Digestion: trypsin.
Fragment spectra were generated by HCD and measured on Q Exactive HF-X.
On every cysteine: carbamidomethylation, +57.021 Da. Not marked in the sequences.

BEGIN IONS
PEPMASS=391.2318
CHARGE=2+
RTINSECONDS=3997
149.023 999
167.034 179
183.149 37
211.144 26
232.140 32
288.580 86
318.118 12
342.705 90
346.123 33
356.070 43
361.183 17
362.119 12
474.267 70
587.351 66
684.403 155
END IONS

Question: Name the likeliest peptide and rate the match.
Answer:
* PPLLEGR (confidence 99%)

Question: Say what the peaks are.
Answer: [(684.403, "y6"), (342.705, "y6(2+)"), (474.267, "y4"), (587.351, "y5"), (232.140, "y2"), (361.183, "y3")]